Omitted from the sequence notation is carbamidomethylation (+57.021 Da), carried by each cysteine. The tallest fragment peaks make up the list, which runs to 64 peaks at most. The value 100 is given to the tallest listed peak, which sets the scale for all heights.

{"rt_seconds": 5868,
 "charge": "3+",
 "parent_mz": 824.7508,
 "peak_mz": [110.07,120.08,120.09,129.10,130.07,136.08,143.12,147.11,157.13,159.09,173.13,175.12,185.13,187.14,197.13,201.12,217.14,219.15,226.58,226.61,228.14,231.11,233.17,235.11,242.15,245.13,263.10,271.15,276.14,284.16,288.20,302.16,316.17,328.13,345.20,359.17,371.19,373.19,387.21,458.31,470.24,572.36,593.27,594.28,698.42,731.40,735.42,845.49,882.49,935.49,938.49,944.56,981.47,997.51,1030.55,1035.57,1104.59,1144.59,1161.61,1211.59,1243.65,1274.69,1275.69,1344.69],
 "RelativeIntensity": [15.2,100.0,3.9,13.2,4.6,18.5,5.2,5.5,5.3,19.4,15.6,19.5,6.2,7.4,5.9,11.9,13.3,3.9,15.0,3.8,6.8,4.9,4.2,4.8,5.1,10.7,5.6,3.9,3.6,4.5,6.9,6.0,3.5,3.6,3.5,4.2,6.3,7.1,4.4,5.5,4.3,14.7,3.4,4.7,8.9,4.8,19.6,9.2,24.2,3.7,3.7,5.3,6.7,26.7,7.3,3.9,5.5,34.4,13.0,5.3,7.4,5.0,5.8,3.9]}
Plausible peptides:
- ISTSPYGFQFTVFDFYNAVLR - very high, 99%
Molecular formula: C119H166N26O32
Error: +5.8 ppm
Share of listed intensity explained: 55%
Cleavages seen: 12 of 20
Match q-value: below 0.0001
Neutral mass: 2471.231 Da
Residues whose order the peaks leave open: I1-S2, T3-Q9, A18-V19
Ions assigned:
- 175.12: y1
- 288.20: y2
- 458.31: y4
- 572.36: y5
- 735.42: y6
- 882.49: y7
- 997.51: y8
- 1144.59: y9
- 1243.65: y10
- 1344.69: y11
- 201.12: b2
- 981.47: b9
- 284.16: b3-18
- 371.19: b4-18
- 1211.59: b11-18
- 173.13: a2
- 235.11: internal-FD-28
- 263.10: internal-FD
- 276.14: internal-FQ
- 593.27: internal-PYGFQ
- 120.08: Imm-F
- 136.08: Imm-Y

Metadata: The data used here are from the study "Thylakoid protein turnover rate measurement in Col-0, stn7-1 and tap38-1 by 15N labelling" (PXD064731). Origin (species): Arabidopsis thaliana. Sample conditions: strain: Col-0; genotype: wild type; treatment: 15N metabolic labelling. The peptides result from digestion with trypsin. The spectra come from Orbitrap Exploris 240, and fragmentation was by HCD.